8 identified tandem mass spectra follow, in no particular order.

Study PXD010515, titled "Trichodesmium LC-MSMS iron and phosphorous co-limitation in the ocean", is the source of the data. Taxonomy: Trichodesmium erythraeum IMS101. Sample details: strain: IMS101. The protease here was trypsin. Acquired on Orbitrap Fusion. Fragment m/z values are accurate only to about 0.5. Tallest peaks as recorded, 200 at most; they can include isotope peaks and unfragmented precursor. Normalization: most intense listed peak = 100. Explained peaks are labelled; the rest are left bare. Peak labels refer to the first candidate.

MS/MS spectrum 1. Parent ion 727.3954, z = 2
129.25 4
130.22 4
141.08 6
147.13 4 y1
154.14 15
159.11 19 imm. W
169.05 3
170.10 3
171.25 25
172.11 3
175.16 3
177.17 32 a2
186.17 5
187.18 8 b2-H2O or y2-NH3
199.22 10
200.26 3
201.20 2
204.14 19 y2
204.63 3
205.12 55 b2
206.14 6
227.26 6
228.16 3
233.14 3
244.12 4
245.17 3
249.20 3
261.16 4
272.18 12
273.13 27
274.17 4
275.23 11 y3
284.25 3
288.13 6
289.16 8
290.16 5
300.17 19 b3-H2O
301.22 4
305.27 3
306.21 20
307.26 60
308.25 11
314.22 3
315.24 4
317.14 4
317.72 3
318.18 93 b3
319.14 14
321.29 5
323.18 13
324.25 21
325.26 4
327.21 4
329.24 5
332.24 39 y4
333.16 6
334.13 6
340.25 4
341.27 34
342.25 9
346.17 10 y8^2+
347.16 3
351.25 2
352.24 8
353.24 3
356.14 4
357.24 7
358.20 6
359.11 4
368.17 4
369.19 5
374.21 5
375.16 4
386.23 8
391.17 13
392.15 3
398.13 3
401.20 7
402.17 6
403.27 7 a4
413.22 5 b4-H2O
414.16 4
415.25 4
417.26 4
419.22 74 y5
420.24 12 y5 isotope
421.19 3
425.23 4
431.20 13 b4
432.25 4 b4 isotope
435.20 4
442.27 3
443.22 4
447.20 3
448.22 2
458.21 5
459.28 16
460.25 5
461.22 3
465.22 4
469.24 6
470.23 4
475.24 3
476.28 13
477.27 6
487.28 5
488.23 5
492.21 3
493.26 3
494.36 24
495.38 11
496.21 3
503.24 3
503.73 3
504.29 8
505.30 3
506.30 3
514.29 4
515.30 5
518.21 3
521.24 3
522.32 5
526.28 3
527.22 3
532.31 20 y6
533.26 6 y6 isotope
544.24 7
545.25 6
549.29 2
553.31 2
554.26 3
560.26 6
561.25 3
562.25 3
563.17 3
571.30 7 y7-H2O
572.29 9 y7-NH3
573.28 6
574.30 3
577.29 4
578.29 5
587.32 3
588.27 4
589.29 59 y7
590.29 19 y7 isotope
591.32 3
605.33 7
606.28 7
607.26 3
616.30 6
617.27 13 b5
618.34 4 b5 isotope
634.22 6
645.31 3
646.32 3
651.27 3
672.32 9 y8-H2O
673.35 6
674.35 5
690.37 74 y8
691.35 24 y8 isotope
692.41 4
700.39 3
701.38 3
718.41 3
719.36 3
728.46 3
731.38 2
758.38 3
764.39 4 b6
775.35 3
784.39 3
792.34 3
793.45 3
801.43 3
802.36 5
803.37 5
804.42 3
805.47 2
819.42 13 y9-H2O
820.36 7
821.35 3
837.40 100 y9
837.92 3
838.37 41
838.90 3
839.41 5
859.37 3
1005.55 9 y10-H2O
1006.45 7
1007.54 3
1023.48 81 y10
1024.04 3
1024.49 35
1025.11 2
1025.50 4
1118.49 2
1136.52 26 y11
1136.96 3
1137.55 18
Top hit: GFILWFTGLSGAGK - secure, 99%
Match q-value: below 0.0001
Organism: Trichodesmium erythraeum

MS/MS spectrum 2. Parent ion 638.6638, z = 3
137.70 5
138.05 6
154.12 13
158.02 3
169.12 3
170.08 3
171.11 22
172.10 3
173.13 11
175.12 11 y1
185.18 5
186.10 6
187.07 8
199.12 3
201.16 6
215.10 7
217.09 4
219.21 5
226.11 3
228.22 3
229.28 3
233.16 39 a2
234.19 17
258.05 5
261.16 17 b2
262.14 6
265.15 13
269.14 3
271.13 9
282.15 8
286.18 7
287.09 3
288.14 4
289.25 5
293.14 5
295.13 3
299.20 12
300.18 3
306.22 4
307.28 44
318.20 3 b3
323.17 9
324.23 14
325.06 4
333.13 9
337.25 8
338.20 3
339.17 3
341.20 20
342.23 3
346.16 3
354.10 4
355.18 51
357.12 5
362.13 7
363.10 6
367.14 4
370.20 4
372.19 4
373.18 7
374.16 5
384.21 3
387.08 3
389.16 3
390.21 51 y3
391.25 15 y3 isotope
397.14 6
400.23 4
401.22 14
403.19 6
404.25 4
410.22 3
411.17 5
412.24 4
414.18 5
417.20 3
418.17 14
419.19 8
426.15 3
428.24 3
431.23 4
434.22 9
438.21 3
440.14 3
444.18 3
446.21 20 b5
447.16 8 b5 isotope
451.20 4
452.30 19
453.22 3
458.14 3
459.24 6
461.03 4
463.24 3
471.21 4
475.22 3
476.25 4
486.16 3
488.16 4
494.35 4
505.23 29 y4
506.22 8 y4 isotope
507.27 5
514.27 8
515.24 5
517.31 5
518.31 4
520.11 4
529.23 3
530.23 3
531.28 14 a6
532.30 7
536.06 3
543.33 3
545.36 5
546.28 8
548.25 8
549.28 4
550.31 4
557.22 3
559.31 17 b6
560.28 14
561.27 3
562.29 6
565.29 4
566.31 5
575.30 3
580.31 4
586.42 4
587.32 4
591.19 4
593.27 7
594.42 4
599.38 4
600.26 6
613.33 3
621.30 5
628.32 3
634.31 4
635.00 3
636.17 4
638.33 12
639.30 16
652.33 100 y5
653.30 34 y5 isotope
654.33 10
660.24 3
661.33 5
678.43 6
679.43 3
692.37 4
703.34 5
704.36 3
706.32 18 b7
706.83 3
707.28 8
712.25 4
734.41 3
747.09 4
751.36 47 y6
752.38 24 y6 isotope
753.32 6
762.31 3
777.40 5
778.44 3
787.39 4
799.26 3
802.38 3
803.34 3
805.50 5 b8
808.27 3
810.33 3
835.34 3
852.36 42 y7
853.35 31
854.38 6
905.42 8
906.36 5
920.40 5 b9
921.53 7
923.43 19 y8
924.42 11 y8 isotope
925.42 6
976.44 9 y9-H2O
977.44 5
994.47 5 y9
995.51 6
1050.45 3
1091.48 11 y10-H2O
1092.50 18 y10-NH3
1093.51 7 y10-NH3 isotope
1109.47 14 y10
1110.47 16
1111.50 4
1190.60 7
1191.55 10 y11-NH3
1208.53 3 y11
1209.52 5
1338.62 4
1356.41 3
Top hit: FLGGALFVDAATVFDSQR - secure, 99%
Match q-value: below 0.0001
Organism: Trichodesmium erythraeum

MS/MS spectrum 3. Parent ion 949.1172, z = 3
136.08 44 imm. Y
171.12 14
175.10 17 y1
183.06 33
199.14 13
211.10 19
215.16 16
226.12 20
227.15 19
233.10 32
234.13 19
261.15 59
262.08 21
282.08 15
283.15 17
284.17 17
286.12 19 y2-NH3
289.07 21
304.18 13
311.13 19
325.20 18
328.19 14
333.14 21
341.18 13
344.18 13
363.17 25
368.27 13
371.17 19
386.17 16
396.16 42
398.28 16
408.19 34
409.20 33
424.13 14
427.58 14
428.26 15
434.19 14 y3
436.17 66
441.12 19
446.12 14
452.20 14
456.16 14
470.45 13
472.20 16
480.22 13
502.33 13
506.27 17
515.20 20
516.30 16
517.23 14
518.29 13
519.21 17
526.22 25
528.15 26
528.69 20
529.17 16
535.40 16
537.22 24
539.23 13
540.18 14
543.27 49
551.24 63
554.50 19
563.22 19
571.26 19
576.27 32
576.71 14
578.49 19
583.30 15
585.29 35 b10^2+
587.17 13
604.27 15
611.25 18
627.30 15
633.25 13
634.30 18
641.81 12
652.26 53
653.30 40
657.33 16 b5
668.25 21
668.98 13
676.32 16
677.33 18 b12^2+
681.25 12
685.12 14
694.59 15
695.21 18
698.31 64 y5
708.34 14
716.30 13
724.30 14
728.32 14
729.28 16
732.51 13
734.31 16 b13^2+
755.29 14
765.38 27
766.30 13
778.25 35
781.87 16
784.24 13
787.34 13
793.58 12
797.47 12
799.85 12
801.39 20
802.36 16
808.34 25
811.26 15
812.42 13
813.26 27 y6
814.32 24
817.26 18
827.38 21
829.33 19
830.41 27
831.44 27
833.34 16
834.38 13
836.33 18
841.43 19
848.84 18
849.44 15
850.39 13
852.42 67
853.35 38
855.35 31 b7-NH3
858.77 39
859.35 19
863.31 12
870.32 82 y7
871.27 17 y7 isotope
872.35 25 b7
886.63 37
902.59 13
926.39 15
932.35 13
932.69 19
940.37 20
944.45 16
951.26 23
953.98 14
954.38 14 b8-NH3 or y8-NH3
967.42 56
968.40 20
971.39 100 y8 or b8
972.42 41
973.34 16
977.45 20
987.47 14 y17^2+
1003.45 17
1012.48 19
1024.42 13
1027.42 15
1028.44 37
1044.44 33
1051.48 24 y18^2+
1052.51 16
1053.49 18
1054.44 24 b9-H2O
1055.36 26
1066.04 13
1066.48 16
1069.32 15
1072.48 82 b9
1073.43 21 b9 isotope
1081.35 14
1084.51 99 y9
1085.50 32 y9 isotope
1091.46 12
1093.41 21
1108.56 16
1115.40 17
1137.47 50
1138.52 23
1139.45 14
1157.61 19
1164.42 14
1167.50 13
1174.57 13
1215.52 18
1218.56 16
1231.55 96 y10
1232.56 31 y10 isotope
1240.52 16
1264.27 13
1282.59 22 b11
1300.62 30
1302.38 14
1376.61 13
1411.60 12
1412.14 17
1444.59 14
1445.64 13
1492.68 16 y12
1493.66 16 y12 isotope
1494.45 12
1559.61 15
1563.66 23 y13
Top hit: QDC[+57.0215]RPSQVTPIANFFLTGDYTMQR - secure, 99%
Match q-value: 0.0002
Organism: Trichodesmium erythraeum

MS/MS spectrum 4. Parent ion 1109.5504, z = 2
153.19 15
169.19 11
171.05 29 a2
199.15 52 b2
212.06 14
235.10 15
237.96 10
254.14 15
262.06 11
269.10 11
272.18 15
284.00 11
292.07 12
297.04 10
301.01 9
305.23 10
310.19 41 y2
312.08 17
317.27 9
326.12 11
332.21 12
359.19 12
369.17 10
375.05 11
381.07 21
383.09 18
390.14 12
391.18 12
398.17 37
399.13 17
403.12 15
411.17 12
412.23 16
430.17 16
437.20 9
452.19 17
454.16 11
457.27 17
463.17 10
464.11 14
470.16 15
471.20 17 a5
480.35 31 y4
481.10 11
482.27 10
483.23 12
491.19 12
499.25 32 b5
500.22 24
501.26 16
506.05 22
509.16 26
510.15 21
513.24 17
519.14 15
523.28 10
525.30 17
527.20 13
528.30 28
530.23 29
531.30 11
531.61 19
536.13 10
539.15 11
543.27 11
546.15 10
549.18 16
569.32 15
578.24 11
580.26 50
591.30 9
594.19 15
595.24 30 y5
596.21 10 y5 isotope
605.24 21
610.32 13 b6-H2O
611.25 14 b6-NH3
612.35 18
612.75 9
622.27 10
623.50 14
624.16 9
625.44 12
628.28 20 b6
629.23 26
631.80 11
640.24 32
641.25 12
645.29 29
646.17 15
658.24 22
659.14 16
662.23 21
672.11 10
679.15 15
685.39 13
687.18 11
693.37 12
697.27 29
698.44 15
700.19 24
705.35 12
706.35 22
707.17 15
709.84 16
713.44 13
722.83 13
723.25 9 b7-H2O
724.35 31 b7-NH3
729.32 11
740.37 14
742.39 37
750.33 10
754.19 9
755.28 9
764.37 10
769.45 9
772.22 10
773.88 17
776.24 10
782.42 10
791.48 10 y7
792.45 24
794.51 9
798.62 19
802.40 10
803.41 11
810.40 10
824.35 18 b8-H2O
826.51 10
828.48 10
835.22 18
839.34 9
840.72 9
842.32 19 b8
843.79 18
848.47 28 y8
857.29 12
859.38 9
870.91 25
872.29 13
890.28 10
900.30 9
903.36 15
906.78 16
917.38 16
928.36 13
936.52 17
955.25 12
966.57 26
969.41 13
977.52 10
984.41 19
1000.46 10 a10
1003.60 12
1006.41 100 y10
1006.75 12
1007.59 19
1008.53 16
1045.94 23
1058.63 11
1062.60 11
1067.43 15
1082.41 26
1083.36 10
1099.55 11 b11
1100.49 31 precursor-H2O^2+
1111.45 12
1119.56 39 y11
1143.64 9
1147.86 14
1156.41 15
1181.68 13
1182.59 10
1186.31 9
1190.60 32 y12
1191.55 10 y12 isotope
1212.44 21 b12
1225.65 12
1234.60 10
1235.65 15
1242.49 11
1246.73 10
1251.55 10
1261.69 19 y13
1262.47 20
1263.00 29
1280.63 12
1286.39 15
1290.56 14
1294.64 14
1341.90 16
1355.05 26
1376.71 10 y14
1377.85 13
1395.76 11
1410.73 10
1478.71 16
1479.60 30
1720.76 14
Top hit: TPNGEELTDAAIGTGPVDAVYK - secure, 99%
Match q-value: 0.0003
Organism: Trichodesmium erythraeum

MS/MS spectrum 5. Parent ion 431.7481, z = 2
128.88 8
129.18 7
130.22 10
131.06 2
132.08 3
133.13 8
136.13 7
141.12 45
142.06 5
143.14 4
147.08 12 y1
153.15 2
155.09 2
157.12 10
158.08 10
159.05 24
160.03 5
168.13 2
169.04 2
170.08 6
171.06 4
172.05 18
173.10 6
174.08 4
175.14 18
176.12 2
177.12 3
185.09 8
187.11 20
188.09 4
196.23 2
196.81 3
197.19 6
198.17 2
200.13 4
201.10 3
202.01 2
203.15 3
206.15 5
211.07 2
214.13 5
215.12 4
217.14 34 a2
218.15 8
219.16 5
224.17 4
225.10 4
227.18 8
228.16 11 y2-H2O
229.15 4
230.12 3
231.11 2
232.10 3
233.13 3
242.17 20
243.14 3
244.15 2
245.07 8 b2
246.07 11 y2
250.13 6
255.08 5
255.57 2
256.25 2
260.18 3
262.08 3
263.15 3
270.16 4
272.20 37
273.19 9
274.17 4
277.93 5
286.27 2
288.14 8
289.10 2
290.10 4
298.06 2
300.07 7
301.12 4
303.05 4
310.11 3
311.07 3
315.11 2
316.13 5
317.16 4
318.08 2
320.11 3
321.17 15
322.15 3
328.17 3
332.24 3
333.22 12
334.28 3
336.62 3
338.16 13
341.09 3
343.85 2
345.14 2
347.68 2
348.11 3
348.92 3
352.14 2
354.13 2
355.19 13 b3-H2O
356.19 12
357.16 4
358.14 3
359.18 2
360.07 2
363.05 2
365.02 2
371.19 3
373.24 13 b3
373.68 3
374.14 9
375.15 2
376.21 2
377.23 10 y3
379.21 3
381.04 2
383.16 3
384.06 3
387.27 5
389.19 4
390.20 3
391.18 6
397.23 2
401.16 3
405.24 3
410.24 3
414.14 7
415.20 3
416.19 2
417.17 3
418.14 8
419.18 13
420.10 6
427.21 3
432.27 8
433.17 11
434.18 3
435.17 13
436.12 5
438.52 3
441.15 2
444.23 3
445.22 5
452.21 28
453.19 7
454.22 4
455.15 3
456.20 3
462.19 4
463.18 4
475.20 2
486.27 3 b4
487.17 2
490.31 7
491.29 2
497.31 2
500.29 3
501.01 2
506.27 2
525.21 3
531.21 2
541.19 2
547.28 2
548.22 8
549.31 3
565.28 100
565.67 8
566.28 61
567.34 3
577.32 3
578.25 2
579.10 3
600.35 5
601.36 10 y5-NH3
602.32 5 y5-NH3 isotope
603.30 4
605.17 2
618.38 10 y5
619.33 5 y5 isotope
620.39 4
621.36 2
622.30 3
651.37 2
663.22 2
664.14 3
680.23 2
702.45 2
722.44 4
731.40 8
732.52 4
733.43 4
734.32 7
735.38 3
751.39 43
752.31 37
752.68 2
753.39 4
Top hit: MLQLMVK - probable, 90%
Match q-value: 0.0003
Organism: Trichodesmium erythraeum

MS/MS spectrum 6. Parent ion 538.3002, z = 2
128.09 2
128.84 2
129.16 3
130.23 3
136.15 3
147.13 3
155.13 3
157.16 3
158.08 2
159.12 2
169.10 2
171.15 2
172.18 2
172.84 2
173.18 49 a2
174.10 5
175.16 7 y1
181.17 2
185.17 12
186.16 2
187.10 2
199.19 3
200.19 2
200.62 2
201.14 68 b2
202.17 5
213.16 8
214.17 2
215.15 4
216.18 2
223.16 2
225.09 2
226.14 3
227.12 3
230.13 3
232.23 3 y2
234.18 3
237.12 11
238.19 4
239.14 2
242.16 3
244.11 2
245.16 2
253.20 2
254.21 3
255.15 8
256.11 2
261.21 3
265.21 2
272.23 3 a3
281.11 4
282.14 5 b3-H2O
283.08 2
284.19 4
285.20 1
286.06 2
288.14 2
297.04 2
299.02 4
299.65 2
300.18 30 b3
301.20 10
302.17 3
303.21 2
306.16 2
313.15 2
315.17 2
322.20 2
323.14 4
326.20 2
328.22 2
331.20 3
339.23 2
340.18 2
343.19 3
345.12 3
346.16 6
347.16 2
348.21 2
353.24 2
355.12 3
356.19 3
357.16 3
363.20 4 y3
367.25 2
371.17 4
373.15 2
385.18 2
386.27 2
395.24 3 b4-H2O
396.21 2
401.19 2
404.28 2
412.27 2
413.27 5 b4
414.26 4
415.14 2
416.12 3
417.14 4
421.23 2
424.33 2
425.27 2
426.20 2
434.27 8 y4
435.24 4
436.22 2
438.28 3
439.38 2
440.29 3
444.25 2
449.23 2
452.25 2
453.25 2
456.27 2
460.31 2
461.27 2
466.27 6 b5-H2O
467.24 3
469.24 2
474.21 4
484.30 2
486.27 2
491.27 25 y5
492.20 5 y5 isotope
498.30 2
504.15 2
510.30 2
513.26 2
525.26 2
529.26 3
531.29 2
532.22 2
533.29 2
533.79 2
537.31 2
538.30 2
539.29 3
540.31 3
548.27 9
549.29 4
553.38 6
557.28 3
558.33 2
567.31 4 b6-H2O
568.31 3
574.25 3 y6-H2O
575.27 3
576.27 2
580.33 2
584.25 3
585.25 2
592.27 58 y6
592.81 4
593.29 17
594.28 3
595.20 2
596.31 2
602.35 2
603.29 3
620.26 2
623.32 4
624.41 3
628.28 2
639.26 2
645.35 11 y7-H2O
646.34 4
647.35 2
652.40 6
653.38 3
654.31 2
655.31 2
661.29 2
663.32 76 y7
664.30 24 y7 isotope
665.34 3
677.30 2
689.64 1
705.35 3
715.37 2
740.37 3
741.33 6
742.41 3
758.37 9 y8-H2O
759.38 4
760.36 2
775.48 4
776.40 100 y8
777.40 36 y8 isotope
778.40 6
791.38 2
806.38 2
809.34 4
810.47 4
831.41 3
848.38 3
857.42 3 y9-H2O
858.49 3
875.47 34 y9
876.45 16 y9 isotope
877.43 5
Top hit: SLVLATGAMGR - secure, 99%
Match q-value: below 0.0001
Organism: Trichodesmium erythraeum

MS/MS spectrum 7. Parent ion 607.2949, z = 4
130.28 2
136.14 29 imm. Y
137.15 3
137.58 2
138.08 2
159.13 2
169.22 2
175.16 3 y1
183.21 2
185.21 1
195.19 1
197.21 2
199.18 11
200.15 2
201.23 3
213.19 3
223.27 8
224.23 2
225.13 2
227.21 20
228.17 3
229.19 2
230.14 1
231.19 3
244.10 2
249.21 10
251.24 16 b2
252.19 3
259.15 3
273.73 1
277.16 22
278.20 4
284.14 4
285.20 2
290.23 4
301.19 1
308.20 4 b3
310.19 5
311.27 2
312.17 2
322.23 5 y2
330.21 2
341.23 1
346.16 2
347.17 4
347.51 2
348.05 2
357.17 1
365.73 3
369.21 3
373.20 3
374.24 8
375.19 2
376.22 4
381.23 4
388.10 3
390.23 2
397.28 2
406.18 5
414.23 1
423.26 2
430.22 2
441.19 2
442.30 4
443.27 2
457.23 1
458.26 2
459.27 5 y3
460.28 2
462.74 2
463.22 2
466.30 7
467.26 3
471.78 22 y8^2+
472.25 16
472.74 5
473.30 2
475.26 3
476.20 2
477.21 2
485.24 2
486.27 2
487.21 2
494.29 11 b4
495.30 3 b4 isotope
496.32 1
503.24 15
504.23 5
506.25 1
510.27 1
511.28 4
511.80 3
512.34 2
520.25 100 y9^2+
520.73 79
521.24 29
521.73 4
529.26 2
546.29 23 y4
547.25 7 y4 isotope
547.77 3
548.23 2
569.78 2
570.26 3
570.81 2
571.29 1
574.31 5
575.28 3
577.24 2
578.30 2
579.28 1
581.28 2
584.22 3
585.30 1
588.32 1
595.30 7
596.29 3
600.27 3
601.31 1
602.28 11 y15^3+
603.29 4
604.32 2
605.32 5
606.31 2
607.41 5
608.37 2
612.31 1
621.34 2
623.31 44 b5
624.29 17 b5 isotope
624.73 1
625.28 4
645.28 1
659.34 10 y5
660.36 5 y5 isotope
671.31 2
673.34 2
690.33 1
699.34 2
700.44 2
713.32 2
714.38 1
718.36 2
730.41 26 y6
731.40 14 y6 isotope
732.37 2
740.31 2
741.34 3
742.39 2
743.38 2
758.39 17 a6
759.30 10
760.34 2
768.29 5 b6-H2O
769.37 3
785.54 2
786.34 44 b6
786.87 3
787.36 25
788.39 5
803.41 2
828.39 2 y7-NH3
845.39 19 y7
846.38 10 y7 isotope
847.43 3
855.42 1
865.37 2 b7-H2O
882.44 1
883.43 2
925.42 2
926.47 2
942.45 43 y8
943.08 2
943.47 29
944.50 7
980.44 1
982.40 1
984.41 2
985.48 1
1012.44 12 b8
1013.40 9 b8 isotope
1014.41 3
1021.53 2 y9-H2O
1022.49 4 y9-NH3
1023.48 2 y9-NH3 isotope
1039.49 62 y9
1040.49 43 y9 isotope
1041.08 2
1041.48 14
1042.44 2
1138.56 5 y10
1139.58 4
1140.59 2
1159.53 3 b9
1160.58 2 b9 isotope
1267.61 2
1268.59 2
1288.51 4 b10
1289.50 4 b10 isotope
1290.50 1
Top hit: HLGWEYPEFEVPPDALSHFR - secure, 99%
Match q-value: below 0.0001
Organism: Trichodesmium erythraeum

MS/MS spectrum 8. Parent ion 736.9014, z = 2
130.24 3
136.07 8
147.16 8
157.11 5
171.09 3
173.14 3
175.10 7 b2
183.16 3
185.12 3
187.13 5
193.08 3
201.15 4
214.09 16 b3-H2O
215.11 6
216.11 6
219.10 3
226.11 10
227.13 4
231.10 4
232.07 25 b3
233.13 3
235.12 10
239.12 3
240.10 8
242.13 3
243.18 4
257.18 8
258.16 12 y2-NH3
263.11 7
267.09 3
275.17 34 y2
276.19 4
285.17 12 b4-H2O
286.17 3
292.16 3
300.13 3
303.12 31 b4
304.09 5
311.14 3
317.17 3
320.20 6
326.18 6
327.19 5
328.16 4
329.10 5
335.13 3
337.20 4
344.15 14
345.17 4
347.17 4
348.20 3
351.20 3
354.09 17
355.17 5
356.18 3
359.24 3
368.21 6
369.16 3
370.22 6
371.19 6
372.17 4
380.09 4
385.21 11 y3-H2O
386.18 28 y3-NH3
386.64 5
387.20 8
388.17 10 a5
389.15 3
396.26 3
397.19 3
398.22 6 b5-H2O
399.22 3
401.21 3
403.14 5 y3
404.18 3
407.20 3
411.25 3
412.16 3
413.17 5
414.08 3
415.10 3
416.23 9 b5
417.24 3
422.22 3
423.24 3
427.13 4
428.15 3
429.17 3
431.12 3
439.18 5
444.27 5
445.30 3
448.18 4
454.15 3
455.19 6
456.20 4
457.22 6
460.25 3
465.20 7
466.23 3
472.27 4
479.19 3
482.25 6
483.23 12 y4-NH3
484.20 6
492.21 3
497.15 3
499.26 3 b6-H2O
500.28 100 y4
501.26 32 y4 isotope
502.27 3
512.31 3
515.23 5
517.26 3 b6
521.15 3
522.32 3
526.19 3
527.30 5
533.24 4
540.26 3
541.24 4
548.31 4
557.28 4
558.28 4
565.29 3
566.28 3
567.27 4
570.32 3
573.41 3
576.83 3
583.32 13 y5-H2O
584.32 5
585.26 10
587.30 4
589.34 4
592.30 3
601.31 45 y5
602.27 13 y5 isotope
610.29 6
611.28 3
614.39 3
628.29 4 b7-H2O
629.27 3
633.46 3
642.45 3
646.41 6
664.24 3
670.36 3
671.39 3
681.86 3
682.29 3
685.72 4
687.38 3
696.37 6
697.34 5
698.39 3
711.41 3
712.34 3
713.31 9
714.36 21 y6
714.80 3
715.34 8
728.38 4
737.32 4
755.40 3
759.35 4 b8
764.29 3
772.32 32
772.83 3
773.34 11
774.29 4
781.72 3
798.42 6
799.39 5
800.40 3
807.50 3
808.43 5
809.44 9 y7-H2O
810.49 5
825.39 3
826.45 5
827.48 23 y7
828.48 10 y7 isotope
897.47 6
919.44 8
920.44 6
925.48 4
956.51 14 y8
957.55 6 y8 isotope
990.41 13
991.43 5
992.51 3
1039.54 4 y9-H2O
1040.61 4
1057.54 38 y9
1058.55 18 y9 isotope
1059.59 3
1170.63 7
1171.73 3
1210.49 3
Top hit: SSGAITELLTPQQK - secure, 99%
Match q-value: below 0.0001
Organism: Trichodesmium erythraeum